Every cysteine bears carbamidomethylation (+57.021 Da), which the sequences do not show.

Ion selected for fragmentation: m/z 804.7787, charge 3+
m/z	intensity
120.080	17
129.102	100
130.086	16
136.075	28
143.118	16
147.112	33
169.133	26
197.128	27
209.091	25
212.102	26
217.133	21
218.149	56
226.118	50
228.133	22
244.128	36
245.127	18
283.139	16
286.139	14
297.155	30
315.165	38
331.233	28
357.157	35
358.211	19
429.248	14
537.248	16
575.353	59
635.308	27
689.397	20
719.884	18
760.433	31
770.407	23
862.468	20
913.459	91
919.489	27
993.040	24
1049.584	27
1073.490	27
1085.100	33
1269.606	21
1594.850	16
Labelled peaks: 129.102 = y1-H2O, 575.353 = y5, 218.149 = y2, 226.118 = b2-H2O, 315.165 = b3, 244.128 = b2, 147.112 = y1, 1085.100 = y19^2, 760.433 = y7, 297.155 = b3-H2O, 331.233 = y3, 1049.584 = y18^2, 919.489 = b16^2, 212.102 = int. NP, 993.040 = y17^2, 770.407 = b13^2, 228.133 = int. LN, 217.133 = int. PF-CO, 862.468 = b15^2, 689.397 = y6, 358.211 = int. PFL, 245.127 = int. PF, 719.884 = b12^2, 120.080 = imm. F, 130.086 = y1-NH3, 283.139 = int. ANP, 429.248 = int. PFLA
Suggested sequence: DKALQELRQELNTLANPFLAK
Certainty: high, 99%
Modified residues: none
Chemical formula: C107H178N30O33
Calculated monoisotopic mass: 2411.3173 Da
Precursor error: -1.2 ppm
Share of listed intensity explained: 69%
Protein's organism: Homo sapiens

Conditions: Organism: Homo sapiens. The sample: clinical group: histologically normal; time: fetal; material: liver; extract: basic reversed-phase peptide fractionation; method: basic reversed-phase fractionation, LTQ Orbitrap Elite; fraction: 01. Peptides were generated by digestion with trypsin. How were the ions fragmented? By HCD.